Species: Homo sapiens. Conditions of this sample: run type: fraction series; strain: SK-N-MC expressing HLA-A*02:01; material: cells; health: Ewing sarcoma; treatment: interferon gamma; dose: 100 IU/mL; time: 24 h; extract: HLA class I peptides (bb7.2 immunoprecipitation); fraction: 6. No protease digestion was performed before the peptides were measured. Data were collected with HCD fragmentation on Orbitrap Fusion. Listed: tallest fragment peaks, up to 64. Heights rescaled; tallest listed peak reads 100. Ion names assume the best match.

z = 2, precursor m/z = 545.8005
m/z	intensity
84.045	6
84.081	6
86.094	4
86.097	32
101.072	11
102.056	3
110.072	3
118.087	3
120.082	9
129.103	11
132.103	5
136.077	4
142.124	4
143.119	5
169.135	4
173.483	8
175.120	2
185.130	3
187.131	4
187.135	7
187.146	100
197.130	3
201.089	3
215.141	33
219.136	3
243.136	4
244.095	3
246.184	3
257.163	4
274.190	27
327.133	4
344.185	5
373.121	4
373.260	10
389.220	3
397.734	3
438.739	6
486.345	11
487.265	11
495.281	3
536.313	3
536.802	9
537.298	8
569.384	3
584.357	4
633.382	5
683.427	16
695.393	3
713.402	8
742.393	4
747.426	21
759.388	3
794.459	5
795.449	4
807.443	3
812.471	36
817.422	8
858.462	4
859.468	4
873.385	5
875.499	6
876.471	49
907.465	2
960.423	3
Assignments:
- 84.05: immonium E-18
- 86.10: immonium L/I
- 102.06: immonium E
- 118.09: y1
- 187.15: a2
- 197.13: b2-18
- 215.14: b2
- 243.14: internal LE
- 244.10: internal EN
- 257.16: y2-17
- 274.19: y2
- 344.19: b3
- 373.26: y3
- 438.74: y7(2+)
- 486.35: y4
- 487.27: b8(2+)
- 495.28: y8(2+)
- 536.80: precursor-18(2+)
- 537.30: precursor-17(2+)
- 569.38: y5-64
- 633.38: y5
- 683.43: y6-64
- 747.43: y6
- 812.47: y7-64
- 817.42: b7
- 858.46: y7-18
- 859.47: y7-18 isotope
- 876.47: y7
Peptide candidates: {"TLENM[Oxidation]LVRV": "99%"}
PTMs: oxidation on M5 | Formula: C46H83N13O15S | Matched intensity: 72% | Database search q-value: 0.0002 | Order not shown by the fragments: none